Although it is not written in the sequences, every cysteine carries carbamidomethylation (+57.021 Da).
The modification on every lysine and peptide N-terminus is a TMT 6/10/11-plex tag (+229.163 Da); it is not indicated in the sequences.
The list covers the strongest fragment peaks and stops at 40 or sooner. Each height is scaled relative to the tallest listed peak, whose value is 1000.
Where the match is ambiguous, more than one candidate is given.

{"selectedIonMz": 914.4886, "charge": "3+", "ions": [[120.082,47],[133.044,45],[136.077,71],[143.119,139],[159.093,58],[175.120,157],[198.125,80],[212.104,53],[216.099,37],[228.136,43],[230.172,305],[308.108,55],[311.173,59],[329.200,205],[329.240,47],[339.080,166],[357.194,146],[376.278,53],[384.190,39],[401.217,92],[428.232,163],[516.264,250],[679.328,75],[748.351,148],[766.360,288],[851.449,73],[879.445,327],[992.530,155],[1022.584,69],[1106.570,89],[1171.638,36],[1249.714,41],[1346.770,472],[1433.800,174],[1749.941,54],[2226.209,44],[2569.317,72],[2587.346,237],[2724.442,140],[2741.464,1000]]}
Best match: GNDYSILNTTSPNLTYKPER
Assignment confidence: 0.99
Other possibilities: none close
Elemental formula: C115[13C]8H195N29[15N]2O39
Calculated monoisotopic mass: 2740.4438 Da
Error: +0.1 ppm
Bonds covered: 12 of 19
Neutral mass: 2740.444 Da
Residues the ladder does not order: G1-D3, N13-L14, T15-K17, P18-E19
Fragment assignments:
- 2741.464: precursor
- 1346.770: y9
- 879.445: b6
- 230.172: whole tag
- 766.360: b5
- 516.264: b3
- 1433.800: y10
- 175.120: y1
- 992.530: b7
- 748.351: b5-H2O
- 401.217: y3
- 1106.570: b8
- 679.328: b4
- 851.449: a6
- 136.077: immonium Y
- 1022.584: y6
- 1749.941: y13
- 212.104: internal PN
- 2226.209: y17
- 228.136: internal LN
- 1249.714: y8
- 384.190: y3-NH3
- 216.099: internal NT

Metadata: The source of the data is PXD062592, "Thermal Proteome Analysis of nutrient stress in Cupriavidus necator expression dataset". The sample was prepared from Cupriavidus necator H16. Sample details: strain: H16; material: cells. The digest was prepared with trypsin. Instrument used: Q Exactive. Multiply charged fragments may be listed at their singly charged m/z, since the data were charge-deconvoluted.